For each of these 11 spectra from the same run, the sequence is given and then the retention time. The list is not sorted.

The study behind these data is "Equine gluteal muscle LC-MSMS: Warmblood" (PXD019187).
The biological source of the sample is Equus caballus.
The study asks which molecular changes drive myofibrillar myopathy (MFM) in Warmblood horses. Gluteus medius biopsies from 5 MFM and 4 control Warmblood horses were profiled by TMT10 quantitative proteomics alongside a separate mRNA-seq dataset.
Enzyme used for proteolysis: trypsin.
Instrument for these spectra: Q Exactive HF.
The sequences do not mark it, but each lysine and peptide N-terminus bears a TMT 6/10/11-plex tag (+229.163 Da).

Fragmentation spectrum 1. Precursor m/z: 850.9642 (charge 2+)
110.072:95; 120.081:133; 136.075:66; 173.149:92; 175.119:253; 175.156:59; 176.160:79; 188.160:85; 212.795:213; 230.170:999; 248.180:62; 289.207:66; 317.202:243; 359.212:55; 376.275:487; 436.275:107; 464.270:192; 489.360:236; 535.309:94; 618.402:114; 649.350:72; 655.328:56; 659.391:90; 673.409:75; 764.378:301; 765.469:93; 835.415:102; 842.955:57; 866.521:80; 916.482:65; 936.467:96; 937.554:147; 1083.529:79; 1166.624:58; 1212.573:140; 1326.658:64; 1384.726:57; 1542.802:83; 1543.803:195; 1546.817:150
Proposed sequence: SFANDATFEIK [0.99]
Ion assignments: y1 = 376.275 | y2 = 489.360 | y3 = 618.402 | y4 = 765.469 | y5 = 866.521 | y6 = 937.554 | y8 = 1166.624 | y10 = 1384.726 | b1 = 317.202 | b2 = 464.270 | b3 = 535.309 | b4 = 649.350 | b5 = 764.378 | b6 = 835.415 | b7 = 936.467 | b8 = 1083.529 | b9 = 1212.573 | a1 = 289.207 | a2 = 436.275 | imm(F) = 120.081 | tag ion = 230.170
Retention time: 69.2 min

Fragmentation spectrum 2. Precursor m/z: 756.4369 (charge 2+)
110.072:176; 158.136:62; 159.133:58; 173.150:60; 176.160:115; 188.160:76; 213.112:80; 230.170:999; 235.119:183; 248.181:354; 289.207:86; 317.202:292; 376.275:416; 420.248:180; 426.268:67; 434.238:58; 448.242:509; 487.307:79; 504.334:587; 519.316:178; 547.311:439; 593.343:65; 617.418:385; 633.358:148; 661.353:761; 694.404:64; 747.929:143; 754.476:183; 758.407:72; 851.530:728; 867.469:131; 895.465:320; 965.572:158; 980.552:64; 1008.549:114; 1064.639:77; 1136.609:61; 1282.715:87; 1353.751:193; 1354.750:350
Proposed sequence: SMVNPHIQK [0.99]
Ion assignments: y1 = 376.275 | y2 = 504.334 | y3 = 617.418 | y4 = 754.476 | y5 = 851.530 | y5^2 = 426.268 | y6 = 965.572 | y7 = 1064.639 | b1 = 317.202 | b2 = 448.242 | b3 = 547.311 | b4 = 661.353 | b5 = 758.407 | b6 = 895.465 | b7 = 1008.549 | b8 = 1136.609 | y2-NH3 = 487.307 | a1 = 289.207 | a2 = 420.248 | a3 = 519.316 | a4 = 633.358 | a6 = 867.469 | a7 = 980.552 | precursor-NH3^2 = 747.929 | int(PH) = 235.119 | imm(H) = 110.072 | tag ion = 230.170
Retention time: 41.0 min

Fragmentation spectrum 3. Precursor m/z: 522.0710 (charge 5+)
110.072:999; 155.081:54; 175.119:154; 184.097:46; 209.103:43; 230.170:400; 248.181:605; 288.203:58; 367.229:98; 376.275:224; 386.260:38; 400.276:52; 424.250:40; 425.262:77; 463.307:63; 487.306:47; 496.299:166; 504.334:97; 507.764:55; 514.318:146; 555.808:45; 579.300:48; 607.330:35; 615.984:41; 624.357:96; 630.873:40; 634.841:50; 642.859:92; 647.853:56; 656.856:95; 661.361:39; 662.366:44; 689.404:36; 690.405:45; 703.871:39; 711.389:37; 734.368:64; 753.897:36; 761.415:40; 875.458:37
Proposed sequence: IGNPLDRDTTHGPQNHQAHLR [0.99]
Ion assignments: y1 = 175.119 | y2 = 288.203 | y3 = 425.262 | y4 = 496.299 | y5 = 624.357 | y6 = 761.415 | y7 = 875.458 | y10^2 = 579.300 | b2 = 400.276 | b3 = 514.318 | b8^2 = 555.808 | b10^2 = 656.856 | b12^2 = 753.897 | b15^3 = 615.984 | y5-NH3 = 607.330 | int(GP) = 155.081 | int(AH) = 209.103 | imm(H) = 110.072 | tag ion = 230.170
Retention time: 32.7 min

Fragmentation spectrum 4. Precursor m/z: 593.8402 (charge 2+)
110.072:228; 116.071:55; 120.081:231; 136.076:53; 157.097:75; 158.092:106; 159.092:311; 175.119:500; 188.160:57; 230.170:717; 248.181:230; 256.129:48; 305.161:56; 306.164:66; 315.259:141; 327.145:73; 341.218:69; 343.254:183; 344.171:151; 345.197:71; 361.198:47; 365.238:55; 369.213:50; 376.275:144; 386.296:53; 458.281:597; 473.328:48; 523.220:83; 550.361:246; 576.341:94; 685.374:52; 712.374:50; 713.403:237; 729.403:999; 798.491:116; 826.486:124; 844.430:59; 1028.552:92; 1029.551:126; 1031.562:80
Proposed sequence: IDPTGIWR [0.99]
Ion assignments: y1 = 175.119 | y2 = 361.198 | y6 = 729.403 | y7 = 844.430 | b1 = 343.254 | b2 = 458.281 | b5 = 713.403 | b6 = 826.486 | y1-NH3 = 158.092 | y2-NH3 = 344.171 | y6-NH3 = 712.374 | a1 = 315.259 | a6 = 798.491 | int(PTG) = 256.129 | int(PTGI) = 369.213 | imm(W) = 159.092 | tag ion = 230.170
Retention time: 69.1 min

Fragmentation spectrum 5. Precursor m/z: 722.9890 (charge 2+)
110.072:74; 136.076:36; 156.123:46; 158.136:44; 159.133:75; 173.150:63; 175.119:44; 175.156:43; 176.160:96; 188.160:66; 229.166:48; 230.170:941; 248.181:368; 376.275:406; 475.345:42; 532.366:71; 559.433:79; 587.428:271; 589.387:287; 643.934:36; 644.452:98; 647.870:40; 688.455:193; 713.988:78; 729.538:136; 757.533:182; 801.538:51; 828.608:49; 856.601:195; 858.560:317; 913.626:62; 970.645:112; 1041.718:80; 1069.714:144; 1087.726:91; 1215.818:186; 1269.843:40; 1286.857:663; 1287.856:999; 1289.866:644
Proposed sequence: KGIVGGVK [0.99]
Ion assignments: y1 = 376.275 | y2 = 475.345 | y3 = 532.366 | y4 = 589.387 | y5 = 688.455 | y6 = 801.538 | y7 = 858.560 | b1 = 587.428 | b2 = 644.452 | b3 = 757.533 | b4 = 856.601 | b5 = 913.626 | b6 = 970.645 | b7 = 1069.714 | a1 = 559.433 | a3 = 729.538 | a4 = 828.608 | a7 = 1041.718 | precursor-H2O^2 = 713.988 | tag ion = 230.170
Retention time: 41.7 min

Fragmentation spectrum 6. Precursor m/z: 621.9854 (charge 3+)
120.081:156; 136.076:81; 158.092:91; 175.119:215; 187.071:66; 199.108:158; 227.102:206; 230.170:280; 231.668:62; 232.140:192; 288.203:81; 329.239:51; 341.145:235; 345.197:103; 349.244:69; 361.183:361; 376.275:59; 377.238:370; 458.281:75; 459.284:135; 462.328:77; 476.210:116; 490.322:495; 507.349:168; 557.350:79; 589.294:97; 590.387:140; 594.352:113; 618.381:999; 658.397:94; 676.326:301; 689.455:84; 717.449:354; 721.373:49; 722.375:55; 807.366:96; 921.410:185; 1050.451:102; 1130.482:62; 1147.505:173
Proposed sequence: FIQVPENMSIDEGR [0.99]
Ion assignments: y1 = 175.119 | y2 = 232.140 | y3 = 361.183 | y4 = 476.210 | y5 = 589.294 | y6 = 676.326 | y7 = 807.366 | y8 = 921.410 | y9 = 1050.451 | y10 = 1147.505 | b1 = 377.238 | b2 = 490.322 | b3 = 618.381 | b4 = 717.449 | y1-NH3 = 158.092 | y10-NH3 = 1130.482 | a1 = 349.244 | a2 = 462.328 | a3 = 590.387 | a4 = 689.455 | int(EG) = 187.071 | int(PE-CO) = 199.108 | int(PE) = 227.102 | int(PEN) = 341.145 | imm(F) = 120.081 | tag ion = 230.170
Retention time: 74.7 min

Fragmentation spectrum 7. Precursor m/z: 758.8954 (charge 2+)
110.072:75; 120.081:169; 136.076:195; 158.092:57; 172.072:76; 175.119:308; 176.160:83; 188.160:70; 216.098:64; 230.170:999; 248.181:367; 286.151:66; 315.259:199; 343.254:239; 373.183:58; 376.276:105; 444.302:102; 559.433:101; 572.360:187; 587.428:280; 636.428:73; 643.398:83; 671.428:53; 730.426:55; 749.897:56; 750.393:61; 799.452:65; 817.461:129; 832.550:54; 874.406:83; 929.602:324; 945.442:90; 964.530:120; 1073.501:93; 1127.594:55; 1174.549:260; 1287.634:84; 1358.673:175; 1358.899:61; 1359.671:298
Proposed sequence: LTQASSFYSQR [0.99]
Ion assignments: y1 = 175.119 | y7 = 874.406 | y8 = 945.442 | y9 = 1073.501 | y10 = 1174.549 | b1 = 343.254 | b2 = 444.302 | b3 = 572.360 | b4 = 643.398 | b5 = 730.426 | b6 = 817.461 | b7 = 964.530 | b8 = 1127.594 | y1-NH3 = 158.092 | y2-NH3 = 286.151 | y3-NH3 = 373.183 | b6-H2O = 799.452 | a1 = 315.259 | precursor-H2O^2 = 749.897 | precursor-NH3^2 = 750.393 | int(SQ) = 216.098 | imm(F) = 120.081 | imm(Y) = 136.076 | tag ion = 230.170
Retention time: 54.3 min

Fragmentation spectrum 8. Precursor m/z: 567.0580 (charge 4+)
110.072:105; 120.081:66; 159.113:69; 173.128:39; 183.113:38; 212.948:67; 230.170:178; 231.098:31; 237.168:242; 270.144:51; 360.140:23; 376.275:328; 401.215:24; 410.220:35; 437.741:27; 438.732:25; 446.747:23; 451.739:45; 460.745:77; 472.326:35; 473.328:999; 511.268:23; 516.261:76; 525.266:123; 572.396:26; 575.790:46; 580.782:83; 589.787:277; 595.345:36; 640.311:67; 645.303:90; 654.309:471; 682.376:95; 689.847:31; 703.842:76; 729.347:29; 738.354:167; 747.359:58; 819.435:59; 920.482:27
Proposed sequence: FFASHTEEEVSVTVPK [0.99]
Ion assignments: y1 = 376.275 | y2 = 473.328 | y2^2 = 237.168 | y3 = 572.396 | b3 = 595.345 | b4 = 682.376 | b5 = 819.435 | b5^2 = 410.220 | b6 = 920.482 | b6^2 = 460.745 | b7^2 = 525.266 | b8^2 = 589.787 | b9^2 = 654.309 | b10^2 = 703.842 | b11^2 = 747.359 | b5-H2O^2 = 401.215 | b6-H2O^2 = 451.739 | b7-H2O^2 = 516.261 | b8-H2O^2 = 580.782 | b9-H2O^2 = 645.303 | b11-H2O^2 = 738.354 | int(TE) = 231.098 | int(TEE) = 360.140 | imm(H) = 110.072 | imm(F) = 120.081 | tag ion = 230.170
Retention time: 66.2 min

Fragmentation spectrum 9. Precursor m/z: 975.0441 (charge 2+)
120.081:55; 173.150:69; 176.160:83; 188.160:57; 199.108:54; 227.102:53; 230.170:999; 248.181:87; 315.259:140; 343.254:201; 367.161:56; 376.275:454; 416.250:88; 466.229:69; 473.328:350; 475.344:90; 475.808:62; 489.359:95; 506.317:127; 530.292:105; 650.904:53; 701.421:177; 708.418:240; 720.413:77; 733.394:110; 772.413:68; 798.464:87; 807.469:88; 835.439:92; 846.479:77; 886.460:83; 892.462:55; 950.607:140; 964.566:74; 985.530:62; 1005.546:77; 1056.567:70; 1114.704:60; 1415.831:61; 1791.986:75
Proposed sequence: WNLENVAFQELK [0.99]
Ion assignments: y1 = 376.275 | y2 = 489.359 | y6 = 964.566 | b1 = 416.250 | b2 = 530.292 | b4 = 772.413 | b5 = 886.460 | b6 = 985.530 | b7 = 1056.567 | imm(F) = 120.081 | tag ion = 230.170
Retention time: 87.1 min

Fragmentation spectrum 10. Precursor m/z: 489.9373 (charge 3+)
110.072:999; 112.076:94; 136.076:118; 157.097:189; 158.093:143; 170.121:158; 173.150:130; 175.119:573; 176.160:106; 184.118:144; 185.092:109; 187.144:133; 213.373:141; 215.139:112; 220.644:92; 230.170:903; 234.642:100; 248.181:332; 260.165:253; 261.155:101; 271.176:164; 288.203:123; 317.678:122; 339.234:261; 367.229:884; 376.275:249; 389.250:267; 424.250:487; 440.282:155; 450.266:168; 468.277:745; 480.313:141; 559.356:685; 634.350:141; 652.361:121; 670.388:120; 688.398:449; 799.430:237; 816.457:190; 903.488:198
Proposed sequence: HTPSQEGLTLR [0.99]
Ion assignments: y1 = 175.119 | y2 = 288.203 | y3 = 389.250 | y5 = 559.356 | y6 = 688.398 | y7 = 816.457 | y8 = 903.488 | b1 = 367.229 | b1^2 = 184.118 | b2 = 468.277 | b2^2 = 234.642 | b4 = 652.361 | y1-NH3 = 158.093 | y2-NH3 = 271.176 | y6-H2O = 670.388 | y7-NH3 = 799.430 | b2-H2O = 450.266 | b4-H2O = 634.350 | b4-H2O^2 = 317.678 | a1 = 339.234 | a2 = 440.282 | int(PS-CO) = 157.097 | int(PS) = 185.092 | int(LT-CO) = 187.144 | int(LT) = 215.139 | imm(H) = 110.072 | tag ion = 230.170
Retention time: 34.3 min

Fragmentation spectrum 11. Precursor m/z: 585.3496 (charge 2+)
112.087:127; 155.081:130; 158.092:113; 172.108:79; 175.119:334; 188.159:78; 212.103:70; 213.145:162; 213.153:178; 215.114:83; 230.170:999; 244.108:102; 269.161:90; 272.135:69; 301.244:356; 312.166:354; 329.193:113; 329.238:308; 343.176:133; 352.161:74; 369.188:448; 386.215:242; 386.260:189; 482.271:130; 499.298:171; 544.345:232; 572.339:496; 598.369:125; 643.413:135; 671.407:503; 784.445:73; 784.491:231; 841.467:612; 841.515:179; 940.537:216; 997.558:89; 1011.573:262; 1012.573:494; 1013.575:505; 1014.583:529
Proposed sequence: VGWVLGPGR [0.99]
Ion assignments: y1 = 175.119 | y3 = 329.193 | y4 = 386.215 | y5 = 499.298 | y6 = 598.369 | y7 = 784.445 | y8 = 841.467 | b1 = 329.238 | b2 = 386.260 | b3 = 572.339 | b4 = 671.407 | b5 = 784.491 | b6 = 841.515 | y1-NH3 = 158.092 | y2-NH3 = 215.114 | y3-NH3 = 312.166 | y4-NH3 = 369.188 | y5-NH3 = 482.271 | a1 = 301.244 | a3 = 544.345 | a4 = 643.413 | int(GP) = 155.081 | int(GPG) = 212.103 | int(GW) = 244.108 | int(GWV) = 343.176 | imm(R-NH3) = 112.087 | tag ion = 230.170
Retention time: 67.2 min